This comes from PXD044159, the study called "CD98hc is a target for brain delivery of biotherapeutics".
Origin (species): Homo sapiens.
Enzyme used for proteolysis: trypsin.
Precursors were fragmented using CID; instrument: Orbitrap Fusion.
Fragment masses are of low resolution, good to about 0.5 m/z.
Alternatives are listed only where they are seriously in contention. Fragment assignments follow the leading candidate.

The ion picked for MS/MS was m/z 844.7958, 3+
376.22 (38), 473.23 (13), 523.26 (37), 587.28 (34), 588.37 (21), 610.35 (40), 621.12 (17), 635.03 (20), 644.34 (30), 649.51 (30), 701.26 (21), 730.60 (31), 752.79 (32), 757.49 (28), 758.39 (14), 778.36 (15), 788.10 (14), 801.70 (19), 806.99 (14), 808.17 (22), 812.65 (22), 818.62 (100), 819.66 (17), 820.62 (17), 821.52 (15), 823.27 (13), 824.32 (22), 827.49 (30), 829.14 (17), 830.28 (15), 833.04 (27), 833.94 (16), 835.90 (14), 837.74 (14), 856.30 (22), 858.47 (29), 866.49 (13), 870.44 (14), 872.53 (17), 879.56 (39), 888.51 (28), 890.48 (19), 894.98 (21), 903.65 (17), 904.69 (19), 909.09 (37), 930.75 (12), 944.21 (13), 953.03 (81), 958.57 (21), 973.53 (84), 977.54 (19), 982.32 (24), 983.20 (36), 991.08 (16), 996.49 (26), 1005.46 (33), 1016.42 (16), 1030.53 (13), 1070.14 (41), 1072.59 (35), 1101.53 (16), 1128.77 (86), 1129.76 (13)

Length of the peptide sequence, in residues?
It contains 19 residues.

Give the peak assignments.
376.22,y1 +K[+229.1629]
523.26,y2 +F
610.35,y3 +S
757.49,y4 +F
858.47,y5 +T
1101.53,y7 +NE
788.10,y11++
958.57,b8
1072.59,b9 +N
635.03,b11++ +PV
1005.46,b17++
827.49,b7-H2O
953.03,b16-H2O++
996.49,b17-H2O++
1070.14,b18-H2O++

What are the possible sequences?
{"[+229.1629]-TSAVLGSINPVYNETFSFK[+229.1629]": 0.99}